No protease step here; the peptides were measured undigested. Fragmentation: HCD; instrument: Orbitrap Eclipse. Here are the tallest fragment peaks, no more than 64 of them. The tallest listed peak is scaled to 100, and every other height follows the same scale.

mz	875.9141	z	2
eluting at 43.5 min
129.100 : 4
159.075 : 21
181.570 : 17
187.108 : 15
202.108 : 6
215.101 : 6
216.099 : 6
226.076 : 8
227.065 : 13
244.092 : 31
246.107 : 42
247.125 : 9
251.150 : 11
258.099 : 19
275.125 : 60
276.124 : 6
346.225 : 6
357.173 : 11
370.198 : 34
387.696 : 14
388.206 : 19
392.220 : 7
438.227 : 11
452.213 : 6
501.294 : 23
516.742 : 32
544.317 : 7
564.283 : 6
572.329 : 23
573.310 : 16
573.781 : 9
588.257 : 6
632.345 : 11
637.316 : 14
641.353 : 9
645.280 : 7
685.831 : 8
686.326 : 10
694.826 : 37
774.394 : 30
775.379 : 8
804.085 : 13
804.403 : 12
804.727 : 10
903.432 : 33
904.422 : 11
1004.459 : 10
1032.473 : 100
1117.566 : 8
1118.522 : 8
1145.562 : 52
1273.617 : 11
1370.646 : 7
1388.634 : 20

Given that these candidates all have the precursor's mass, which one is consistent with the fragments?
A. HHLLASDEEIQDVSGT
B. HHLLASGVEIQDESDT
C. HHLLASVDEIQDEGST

A = HHLLASDEEIQDVSGT.

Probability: 99%
Fragment annotation: 1032.473 b9; 275.125 b2; 1145.562 b10; 246.107 y3-H2O; 694.826 b12++; 370.198 b3-H2O; 903.432 b8; 516.742 b9++; 244.092 int QD; 774.394 b7; 501.294 b4; 572.329 b5; 159.075 y2-H2O; 1388.634 b12; 388.206 b3; 187.108 int VS; 637.316 b11++; 251.150 int HL; 1273.617 b11; 686.326 b12-H2O++ isotope; 641.353 b6-H2O; 1117.566 a10; 685.831 b12-H2O++; 1370.646 b12-H2O; 588.257 y6-H2O; 216.099 int QD-CO; 564.283 b10-H2O++; 215.101 int DV; 452.213 b8++